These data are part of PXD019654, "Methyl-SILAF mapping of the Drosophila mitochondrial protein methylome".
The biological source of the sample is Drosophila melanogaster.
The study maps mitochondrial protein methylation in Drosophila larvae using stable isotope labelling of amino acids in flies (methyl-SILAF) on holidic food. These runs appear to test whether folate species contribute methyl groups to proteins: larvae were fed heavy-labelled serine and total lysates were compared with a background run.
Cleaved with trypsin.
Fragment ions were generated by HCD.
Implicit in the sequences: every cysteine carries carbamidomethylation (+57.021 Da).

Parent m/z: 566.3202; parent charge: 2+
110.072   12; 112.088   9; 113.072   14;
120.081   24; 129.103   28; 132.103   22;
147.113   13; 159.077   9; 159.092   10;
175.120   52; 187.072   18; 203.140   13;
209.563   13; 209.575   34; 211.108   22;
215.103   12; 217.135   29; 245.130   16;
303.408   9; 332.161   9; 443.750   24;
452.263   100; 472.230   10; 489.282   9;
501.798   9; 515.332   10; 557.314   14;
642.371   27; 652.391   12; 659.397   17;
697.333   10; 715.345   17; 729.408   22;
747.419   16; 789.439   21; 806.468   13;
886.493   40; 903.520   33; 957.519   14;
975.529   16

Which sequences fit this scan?
(+42.01)-SVPFSGALRR (99%)

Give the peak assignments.
112.088 (immonium R-17), 120.081 (immonium F), 175.120 (y_1), 211.108 (b_2-18), 217.135 (PF-28 internal), 245.130 (PF internal), 332.161 (PFS internal), 443.750 (y_8-17(2+)), 452.263 (y_8(2+)), 501.798 (y_9(2+)), 557.314 (p-18(2+)), 642.371 (y_6-17), 659.397 (y_6), 789.439 (y_7-17), 806.468 (y_7), 886.493 (y_8-17), 903.520 (y_8), 957.519 (b_9)

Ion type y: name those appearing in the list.
y1, y6, y7, y8 and y9.